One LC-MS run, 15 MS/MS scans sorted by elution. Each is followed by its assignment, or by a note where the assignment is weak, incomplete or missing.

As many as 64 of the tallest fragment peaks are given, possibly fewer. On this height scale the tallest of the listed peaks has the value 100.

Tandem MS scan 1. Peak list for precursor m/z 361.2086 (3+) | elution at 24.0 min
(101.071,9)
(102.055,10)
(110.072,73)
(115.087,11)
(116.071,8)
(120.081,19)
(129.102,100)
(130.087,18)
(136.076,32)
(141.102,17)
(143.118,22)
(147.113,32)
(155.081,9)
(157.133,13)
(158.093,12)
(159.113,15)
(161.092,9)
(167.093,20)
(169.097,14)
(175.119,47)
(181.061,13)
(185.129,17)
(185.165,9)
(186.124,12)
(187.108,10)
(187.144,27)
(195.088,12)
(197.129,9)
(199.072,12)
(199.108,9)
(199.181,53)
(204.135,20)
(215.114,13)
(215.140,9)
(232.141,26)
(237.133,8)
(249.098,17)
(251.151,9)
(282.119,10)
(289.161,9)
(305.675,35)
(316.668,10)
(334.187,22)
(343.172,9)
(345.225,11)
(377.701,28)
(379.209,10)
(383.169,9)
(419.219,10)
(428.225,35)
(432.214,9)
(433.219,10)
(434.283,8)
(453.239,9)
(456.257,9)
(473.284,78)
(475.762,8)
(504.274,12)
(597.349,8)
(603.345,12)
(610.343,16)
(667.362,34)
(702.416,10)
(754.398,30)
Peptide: no peptide assigned

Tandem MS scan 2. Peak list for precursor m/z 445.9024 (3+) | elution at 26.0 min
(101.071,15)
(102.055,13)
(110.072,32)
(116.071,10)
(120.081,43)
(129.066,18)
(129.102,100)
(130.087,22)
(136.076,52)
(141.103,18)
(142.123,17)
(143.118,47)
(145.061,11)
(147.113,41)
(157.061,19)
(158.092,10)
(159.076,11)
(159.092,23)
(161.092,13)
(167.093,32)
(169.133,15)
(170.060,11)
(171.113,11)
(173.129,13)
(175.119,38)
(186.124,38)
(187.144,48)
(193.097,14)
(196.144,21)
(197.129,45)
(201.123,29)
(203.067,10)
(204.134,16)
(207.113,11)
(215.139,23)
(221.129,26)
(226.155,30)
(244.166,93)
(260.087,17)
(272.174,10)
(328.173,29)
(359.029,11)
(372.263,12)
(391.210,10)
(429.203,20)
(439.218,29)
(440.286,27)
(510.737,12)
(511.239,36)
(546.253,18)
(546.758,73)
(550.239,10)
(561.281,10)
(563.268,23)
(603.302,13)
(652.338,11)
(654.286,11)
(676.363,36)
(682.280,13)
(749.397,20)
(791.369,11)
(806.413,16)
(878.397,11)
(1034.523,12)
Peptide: ITSDLDGH[+57.0215]PVPK (40%); else ITSDLD[+57.0215]GHPVPK (20%); else ITSD[+57.0215]LDGHPVPK (10%); else other (30%)
Same sequence; the site is what is uncertain.
Annotation under the best match: 129.102 y1-H2O, 244.166 y2, 187.144 a2, 197.129 b2-H2O, 147.113 y1, 110.072 imm(H), 226.155 y2-H2O, 440.286 y4, 215.139 b2, 130.087 y1-NH3, 806.413 y7, 1034.523 y9, 878.397 b8-H2O, 561.281 y10++, 391.210 int(H[+57.0215]PV)

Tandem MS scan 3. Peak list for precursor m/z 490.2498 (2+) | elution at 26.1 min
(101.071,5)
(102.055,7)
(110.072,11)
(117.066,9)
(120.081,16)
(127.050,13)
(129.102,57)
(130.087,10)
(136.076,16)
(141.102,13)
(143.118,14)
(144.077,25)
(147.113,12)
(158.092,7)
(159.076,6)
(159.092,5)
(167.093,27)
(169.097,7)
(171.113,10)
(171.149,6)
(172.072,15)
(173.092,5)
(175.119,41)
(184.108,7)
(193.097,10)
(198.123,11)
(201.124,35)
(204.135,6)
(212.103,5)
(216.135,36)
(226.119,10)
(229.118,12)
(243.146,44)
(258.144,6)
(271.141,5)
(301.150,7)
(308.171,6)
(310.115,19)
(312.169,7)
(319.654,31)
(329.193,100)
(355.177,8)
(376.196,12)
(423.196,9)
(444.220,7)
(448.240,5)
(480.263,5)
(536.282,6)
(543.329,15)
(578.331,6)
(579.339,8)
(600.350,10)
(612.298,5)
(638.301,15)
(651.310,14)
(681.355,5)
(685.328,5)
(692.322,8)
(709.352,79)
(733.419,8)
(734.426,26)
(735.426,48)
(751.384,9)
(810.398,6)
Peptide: DIIH[+57.0215]DPGR (75%); else other (25%)
Annotation: 329.193 y3, 175.119 y1, 201.124 a2, 319.654 y5++, 638.301 y5, 651.310 b5, 376.196 y6++, 229.118 b2, 110.072 imm(H), 751.384 y6, 423.196 int(IH[+57.0215]D), 444.220 y4, 158.092 y1-NH3, 312.169 y3-NH3, 536.282 b4

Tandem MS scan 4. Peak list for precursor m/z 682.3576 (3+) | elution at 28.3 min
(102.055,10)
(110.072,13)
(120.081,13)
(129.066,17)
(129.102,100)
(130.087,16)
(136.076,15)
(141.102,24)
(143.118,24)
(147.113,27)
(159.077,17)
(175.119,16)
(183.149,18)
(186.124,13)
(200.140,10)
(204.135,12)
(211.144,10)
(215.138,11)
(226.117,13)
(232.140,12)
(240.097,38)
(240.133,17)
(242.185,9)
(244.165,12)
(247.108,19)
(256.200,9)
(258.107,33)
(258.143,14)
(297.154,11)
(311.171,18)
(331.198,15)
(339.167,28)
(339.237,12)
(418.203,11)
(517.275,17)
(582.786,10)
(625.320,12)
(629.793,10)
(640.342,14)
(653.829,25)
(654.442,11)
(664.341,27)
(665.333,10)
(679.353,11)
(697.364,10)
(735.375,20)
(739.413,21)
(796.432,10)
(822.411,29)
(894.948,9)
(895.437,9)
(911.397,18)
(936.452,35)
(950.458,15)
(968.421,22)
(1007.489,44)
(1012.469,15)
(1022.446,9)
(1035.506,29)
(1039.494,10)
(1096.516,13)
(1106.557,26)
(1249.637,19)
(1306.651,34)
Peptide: none found

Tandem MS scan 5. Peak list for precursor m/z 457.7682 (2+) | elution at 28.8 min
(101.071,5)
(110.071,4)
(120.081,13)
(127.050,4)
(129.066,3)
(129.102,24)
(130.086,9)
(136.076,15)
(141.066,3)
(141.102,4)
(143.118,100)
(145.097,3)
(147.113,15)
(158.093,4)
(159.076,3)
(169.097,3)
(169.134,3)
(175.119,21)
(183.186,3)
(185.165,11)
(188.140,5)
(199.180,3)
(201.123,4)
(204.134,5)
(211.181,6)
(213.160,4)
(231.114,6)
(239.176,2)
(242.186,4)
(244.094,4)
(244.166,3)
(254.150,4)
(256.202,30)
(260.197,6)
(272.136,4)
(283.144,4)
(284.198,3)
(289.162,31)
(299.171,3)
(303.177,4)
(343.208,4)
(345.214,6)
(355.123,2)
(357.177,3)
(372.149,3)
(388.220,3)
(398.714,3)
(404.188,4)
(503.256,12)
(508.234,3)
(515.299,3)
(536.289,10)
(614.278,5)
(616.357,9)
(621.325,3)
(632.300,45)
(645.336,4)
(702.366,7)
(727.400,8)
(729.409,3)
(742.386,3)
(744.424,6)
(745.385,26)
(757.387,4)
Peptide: [+57.0215]-LQNEILK (65%); else other (35%)
Annotation: 143.118 a1, 129.102 y1-H2O, 147.113 y1, 130.086 y1-NH3, 727.400 y6-NH3, 260.197 y2, 744.424 y6, 101.071 imm(Q), 242.186 y2-H2O, 357.177 int(NEI), 372.149 int(QNE), 299.171 b2

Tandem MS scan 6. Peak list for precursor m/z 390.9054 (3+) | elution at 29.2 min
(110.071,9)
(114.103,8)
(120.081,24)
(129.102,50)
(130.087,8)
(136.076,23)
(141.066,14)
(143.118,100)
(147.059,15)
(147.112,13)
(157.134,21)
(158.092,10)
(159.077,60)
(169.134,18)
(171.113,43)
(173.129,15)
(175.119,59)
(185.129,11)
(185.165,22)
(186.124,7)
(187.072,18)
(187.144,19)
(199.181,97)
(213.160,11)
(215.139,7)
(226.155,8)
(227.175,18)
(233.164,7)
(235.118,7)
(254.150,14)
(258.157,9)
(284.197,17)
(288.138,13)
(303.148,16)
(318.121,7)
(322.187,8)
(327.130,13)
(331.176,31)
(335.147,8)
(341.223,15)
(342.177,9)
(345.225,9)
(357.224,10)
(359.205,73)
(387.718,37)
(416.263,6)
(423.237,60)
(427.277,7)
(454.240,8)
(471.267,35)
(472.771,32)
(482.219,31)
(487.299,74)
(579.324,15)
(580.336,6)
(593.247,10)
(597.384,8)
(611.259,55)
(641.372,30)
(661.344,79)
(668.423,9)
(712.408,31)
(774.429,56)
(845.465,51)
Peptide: not identified

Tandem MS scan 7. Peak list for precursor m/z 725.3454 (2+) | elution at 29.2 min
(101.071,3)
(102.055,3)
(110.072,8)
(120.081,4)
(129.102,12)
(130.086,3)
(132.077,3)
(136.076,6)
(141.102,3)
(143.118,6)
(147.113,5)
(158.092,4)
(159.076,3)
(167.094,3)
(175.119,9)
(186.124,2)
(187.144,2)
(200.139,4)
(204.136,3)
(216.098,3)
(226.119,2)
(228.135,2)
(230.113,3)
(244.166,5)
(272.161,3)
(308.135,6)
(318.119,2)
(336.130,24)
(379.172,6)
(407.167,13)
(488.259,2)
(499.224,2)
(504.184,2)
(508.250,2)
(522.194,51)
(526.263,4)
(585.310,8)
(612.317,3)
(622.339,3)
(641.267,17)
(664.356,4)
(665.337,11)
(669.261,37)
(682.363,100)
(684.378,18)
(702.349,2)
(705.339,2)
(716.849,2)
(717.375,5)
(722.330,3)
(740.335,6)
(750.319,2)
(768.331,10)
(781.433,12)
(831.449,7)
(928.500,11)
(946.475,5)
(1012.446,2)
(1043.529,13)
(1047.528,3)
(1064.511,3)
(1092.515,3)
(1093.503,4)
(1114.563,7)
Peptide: EGTNTDFPQNAVR at M+1 (70%); else other (30%)
Annotation: 684.378 y6, 175.119 y1, 831.449 y7, 946.475 y8, 120.081 imm(F), 158.092 y1-NH3, 159.076 a2, 1047.528 y9, 102.055 a1, 101.071 imm(Q)

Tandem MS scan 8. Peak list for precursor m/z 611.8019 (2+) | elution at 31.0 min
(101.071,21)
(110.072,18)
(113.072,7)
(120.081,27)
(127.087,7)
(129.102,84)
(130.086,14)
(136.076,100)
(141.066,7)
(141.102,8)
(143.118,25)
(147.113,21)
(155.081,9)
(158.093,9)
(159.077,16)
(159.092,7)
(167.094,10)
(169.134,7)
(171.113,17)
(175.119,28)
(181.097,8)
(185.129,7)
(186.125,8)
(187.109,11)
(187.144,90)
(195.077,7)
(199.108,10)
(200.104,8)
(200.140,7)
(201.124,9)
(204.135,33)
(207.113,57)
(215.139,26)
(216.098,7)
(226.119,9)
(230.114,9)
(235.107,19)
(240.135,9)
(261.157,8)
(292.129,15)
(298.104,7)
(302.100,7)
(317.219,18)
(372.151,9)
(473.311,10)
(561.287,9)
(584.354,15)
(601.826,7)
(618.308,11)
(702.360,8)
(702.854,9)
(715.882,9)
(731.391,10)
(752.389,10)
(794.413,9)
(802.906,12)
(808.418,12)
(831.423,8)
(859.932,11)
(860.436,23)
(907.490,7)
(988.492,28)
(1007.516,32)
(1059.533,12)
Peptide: YAGAEIDE[+57.0215]LGK (40%); else YAGAEID[+57.0215]ELGK (35%); else other (25%)
Same sequence; the site is what is uncertain.
Annotation under the best match: 136.076 imm(Y), 129.102 y1-H2O, 207.113 a2, 204.135 y2, 988.492 y9, 860.436 y7, 147.113 y1, 235.107 b2, 317.219 y3, 292.129 b3, 130.086 y1-NH3, 1059.533 y10, 618.308 y5, 187.109 y2-NH3, 731.391 y6, 200.104 int(AGA), 186.125 y2-H2O

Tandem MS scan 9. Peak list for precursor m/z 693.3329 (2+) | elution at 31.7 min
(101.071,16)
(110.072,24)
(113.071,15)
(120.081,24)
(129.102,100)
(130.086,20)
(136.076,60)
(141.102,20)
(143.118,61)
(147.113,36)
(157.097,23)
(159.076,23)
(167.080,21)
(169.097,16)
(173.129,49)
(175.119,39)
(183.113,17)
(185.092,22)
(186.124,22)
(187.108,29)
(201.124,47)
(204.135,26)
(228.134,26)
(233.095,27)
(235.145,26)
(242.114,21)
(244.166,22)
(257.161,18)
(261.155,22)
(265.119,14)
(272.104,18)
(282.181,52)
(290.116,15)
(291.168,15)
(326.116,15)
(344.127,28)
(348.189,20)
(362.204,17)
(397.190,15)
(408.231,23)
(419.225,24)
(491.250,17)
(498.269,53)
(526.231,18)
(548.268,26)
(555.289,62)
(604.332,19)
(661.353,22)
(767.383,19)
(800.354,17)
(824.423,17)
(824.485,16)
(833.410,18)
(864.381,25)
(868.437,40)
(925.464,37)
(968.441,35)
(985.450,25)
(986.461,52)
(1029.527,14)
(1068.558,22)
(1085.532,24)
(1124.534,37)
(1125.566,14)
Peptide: EMTVTYIE[+57.0215]ASGK (65%); else other (35%)
Annotation: 129.102 y1-H2O, 136.076 imm(Y), 925.464 y8, 147.113 y1, 187.108 y2-NH3, 344.127 b3-H2O, 233.095 a2, 204.135 y2, 548.268 y5, 661.353 y6, 186.124 y2-H2O, 130.086 y1-NH3, 824.423 y7, 362.204 y4, 291.168 y3

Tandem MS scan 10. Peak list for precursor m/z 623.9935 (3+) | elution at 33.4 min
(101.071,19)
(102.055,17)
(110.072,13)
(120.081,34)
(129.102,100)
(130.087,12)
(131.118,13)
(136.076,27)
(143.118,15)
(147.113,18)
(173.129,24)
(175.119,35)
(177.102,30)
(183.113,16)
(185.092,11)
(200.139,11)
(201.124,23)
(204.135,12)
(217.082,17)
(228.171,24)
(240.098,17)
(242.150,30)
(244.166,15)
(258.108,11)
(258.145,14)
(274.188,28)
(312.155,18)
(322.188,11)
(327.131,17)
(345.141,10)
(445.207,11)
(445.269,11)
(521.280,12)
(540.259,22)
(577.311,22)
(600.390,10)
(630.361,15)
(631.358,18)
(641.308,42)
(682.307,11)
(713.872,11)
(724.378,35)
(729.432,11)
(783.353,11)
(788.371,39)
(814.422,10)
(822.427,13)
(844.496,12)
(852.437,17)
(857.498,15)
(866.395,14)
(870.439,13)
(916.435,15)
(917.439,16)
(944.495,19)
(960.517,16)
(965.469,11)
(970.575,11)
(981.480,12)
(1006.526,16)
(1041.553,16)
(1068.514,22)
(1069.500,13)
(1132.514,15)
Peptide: ARGC[+57.0215]PPGSLETLQLDVR at M+1 (80%); else other (20%)
Annotation: 175.119 y1, 274.188 y2, 101.071 imm(Q), 631.358 y5 isotope, 102.055 imm(E), 630.361 y5, 844.496 y7, 783.353 b8

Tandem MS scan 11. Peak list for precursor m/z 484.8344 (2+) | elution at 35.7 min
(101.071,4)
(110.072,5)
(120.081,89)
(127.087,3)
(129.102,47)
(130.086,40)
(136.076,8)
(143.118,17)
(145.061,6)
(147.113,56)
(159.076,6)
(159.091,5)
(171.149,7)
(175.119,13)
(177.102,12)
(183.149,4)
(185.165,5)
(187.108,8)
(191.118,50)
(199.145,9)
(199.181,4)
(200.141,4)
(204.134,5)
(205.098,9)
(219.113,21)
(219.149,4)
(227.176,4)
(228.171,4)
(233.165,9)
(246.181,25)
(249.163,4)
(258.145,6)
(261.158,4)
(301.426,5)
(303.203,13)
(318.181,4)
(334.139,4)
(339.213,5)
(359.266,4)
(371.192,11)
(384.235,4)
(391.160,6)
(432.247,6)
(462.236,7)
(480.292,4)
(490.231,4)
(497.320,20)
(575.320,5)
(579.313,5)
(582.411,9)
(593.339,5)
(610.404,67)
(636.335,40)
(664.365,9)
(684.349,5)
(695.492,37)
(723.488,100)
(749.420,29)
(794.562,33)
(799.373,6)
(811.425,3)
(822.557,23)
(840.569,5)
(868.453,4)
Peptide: [+57.0215]-GLRILLVK (60%); else other (40%)
Annotation: 723.488 b6, 610.404 b5, 147.113 y1, 129.102 y1-H2O, 130.086 y1-NH3, 695.492 a6, 794.562 a7, 246.181 y2, 822.557 b7, 497.320 b4, 582.411 a5, 249.163 b4++, 384.235 b3, 480.292 b4-NH3, 359.266 y3, 200.141 a2, 228.171 y2-H2O

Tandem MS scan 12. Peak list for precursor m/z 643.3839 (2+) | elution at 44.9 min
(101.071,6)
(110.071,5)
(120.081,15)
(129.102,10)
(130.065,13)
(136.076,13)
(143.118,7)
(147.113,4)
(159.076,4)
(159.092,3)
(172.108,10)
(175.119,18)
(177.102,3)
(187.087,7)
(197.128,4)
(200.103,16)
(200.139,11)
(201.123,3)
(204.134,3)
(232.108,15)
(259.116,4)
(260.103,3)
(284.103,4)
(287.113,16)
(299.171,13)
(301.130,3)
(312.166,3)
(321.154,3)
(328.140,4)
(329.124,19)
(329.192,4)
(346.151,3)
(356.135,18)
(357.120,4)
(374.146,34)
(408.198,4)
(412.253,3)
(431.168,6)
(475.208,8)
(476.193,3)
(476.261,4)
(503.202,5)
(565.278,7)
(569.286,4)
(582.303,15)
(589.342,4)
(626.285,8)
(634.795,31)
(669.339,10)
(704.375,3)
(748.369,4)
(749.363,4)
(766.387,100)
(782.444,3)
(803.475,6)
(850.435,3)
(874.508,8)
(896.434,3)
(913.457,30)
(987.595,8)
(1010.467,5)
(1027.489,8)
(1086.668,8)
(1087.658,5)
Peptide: [+57.0215]-AAVLATLLFPGR (70%); else other (30%)
Annotation: 175.119 y1, 200.103 b2, 120.081 imm(F), 299.171 b3, 172.108 a2, 987.595 y9, 874.508 y8, 1086.668 y10, 101.071 a1, 803.475 y7, 329.192 y3, 589.342 y5, 476.261 y4, 412.253 b4, 312.166 y3-NH3

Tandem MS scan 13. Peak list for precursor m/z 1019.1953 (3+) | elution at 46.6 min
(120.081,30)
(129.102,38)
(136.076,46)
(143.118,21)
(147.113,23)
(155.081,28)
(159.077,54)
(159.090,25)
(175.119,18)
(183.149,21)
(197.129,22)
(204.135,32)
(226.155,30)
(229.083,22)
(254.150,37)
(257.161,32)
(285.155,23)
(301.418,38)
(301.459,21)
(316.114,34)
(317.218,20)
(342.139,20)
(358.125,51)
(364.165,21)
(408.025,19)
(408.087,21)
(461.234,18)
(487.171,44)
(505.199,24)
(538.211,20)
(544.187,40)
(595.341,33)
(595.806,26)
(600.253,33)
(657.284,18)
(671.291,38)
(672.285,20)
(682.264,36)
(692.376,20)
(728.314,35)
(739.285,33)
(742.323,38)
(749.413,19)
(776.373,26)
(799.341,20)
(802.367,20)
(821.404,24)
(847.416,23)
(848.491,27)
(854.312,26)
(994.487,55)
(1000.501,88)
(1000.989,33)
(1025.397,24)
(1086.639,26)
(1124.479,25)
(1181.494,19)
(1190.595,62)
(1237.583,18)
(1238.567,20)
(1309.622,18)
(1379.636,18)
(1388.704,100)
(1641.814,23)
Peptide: SSGGAYPSIPLSSPLPGVPTPVFATVDGQEK (60%); else other (40%)
Annotation: 1388.704 y13, 1190.595 y11, 994.487 y9, 136.076 imm(Y), 129.102 y1-H2O, 254.150 int(PGV), 595.341 int(PSIPLS), 120.081 imm(F), 595.806 y11++, 776.373 y7, 505.199 b6-H2O, 147.113 y1, 847.416 y8, 342.139 b5-H2O, 802.367 b9-H2O, 461.234 y4

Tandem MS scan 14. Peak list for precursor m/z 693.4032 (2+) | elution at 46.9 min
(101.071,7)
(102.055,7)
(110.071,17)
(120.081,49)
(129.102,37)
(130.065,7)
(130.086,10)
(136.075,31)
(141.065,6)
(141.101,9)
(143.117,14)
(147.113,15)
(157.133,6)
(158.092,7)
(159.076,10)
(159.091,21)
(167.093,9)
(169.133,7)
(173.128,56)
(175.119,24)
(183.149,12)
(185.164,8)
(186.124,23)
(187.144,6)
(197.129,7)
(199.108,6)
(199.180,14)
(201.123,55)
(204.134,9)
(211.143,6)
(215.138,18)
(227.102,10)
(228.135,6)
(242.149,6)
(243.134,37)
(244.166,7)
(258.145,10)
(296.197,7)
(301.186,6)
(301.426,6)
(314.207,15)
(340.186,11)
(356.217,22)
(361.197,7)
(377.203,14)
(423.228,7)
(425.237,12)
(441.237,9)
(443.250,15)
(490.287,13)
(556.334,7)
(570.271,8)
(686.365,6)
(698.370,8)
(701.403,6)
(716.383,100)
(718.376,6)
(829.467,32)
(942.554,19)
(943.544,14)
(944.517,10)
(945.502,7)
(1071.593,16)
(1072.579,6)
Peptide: SLLELIPELTEK at M+1 (99%)
Modifications: none | Protein: Leucine-rich PPR motif-containing protein, mitochondrial (LRPPRC, F6YN63) | Protein's organism: Equus caballus
Annotation: 716.383 y6, 173.128 a2, 201.123 b2, 243.134 int(LE), 129.102 y1-H2O, 829.467 y7, 356.217 int(LLE), 942.554 y8, 215.138 int(LT), 1071.593 y9, 147.113 y1, 443.250 b4, 314.207 b3, 377.203 y3, 490.287 y4, 425.237 b4-H2O, 183.149 int(IP-CO), 340.186 int(IPE), 227.102 int(PE), 258.145 y2-H2O, 130.086 y1-NH3, 441.237 int(PELT), 698.370 y6-H2O, 102.055 imm(E), 296.197 b3-H2O, 556.334 b5, 197.129 int(LT-H2O), 187.144 int(LT-CO), 199.108 int(PE-CO), 211.143 int(IP)

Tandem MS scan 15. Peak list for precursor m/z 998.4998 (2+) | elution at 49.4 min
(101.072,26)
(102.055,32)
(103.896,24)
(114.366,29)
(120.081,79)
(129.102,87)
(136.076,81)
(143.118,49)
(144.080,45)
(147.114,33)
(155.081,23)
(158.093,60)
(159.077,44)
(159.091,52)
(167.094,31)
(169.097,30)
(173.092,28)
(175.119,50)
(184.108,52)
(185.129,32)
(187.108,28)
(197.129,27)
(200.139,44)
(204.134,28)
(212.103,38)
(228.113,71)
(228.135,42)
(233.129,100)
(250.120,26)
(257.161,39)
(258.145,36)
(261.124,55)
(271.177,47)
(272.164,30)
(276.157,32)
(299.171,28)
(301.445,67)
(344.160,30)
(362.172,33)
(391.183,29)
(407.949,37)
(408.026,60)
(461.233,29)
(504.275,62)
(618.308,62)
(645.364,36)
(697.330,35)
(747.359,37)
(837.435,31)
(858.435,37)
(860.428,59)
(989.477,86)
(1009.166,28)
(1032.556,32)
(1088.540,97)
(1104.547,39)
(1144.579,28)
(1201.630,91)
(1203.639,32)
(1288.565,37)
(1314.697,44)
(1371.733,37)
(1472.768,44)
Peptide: FDPYTGLLVELENLDEK at M+1 (99%)
Modifications: none | Protein: Alpha-mannosidase (MAN2B1, A0A3Q2L4I6) | Protein's organism: Equus caballus
Annotation: 1088.540 y9, 1201.630 y10, 129.102 y1-H2O, 989.477 y8, 136.076 imm(Y), 120.081 imm(F), 618.308 y5, 504.275 y4, 860.428 y7, 1472.768 y13, 1314.697 y11, 747.359 y6, 858.435 y15-NH3++, 1371.733 y12, 258.145 y2-H2O, 645.364 int(PYTGLL), 362.172 int(PYT), 147.114 y1, 102.055 imm(E), 276.157 y2, 344.160 int(PYT-H2O), 391.183 y3

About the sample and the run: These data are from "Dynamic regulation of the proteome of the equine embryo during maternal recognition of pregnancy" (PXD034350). The biological source of the sample is Equus caballus. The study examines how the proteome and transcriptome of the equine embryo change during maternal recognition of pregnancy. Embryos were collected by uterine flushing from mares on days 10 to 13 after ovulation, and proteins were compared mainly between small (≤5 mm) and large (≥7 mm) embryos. Experimental condition: material: embryo (conceptus). Cleaved with trypsin. Spectra were recorded on Q Exactive HF using HCD fragmentation.